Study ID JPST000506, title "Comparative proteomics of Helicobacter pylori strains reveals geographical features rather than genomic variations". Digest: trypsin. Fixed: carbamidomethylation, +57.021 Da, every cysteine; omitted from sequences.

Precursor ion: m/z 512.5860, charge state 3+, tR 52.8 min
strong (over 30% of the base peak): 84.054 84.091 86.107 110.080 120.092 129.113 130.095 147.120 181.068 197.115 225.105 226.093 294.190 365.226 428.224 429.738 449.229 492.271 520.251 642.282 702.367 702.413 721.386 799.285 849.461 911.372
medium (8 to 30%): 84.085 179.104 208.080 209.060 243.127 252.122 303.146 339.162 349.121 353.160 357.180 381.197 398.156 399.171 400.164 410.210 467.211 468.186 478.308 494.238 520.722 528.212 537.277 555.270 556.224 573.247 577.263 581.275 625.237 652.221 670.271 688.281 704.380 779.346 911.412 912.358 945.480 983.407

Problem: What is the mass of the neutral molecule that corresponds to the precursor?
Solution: The expression (m/z − 1.00728) × 3 evaluates to 1534.736 Da.

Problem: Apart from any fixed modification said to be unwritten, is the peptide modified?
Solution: Negative.

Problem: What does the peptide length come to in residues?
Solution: Its length is 13 residues.

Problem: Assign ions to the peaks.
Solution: 84.085 immonium K-17, 147.120 y1, 225.105 b2-18, 226.093 b2-17, 294.190 y2, 353.160 b3-18, 357.180 internal NEI, 365.226 y3, 399.171 b7-18^2+, 428.224 internal NEIA, 429.738 y7^2+, 468.186 internal SHNE, 478.308 y4, 494.238 internal HNEI, 520.722 b9-18^2+, 573.247 b5-18, 577.263 b10-18^2+, 704.380 y6-17, 721.386 y6, 911.372 b8-18, 912.358 b8-17, 945.480 y8

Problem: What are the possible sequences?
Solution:
1. QNQGYSHNEIAFK (prob. 99%)

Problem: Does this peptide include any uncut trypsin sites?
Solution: No missed sites.

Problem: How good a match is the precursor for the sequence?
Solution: Computed m/z 512.5794, giving +12.8 ppm error.

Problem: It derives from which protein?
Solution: Carboxy-S-adenosyl-L-methionine synthase (cmoA, O25150, Helicobacter pylori), residues 186 to 198.